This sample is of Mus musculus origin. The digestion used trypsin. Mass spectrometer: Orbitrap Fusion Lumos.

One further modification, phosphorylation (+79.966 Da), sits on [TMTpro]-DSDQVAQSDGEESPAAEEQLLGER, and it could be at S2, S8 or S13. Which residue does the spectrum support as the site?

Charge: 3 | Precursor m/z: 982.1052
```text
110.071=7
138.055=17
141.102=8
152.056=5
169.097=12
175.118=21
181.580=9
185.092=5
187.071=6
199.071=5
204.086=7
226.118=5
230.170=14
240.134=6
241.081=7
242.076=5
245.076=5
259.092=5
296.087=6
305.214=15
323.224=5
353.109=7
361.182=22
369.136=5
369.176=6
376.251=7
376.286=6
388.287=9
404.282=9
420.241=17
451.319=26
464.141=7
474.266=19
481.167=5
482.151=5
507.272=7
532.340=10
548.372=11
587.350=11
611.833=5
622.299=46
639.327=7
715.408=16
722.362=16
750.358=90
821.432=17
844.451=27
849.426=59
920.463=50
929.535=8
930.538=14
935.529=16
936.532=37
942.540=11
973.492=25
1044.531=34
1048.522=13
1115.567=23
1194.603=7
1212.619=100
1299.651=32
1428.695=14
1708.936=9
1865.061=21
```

Localization to S8 is in line with y12 at 1299.651 and y13 at 1428.695; localization to S13 is not. Putting the modification on S8 matches b4 at 750.358, b5 at 849.426 and b6 at 920.463; putting it on S2 does not. The modification is assigned to S8: [TMTpro]-DSDQVAQS[Phospho]DGEESPAAEEQLLGER.

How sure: 0.98
Fragment annotation: {"175.12": "y1 +R", "361.18": "y3 +GE", "474.27": "y4 +L", "587.35": "y5 +L", "715.41": "y6 +Q", "844.45": "y7 +E", "973.49": "y8 +E", "1044.53": "y9 +A", "1115.57": "y10 +A", "1212.62": "y11 +P", "1299.65": "y12 +S", "1428.70": "y13 +E", "420.24": "b1 +[TMTpro]-D", "507.27": "b2 +S", "622.30": "b3 +D", "750.36": "b4 +Q", "849.43": "b5 +V", "920.46": "b6 +A", "1048.52": "b7 +Q", "1194.60": "y11-18", "722.36": "a4", "821.43": "a5", "141.10": "int. PA-28", "169.10": "int. PA", "185.09": "int. SP", "187.07": "int. GE", "240.13": "int. PAA", "241.08": "int. EE-18", "259.09": "int. EE", "369.18": "int. PAAE", "305.21": "whole tag"}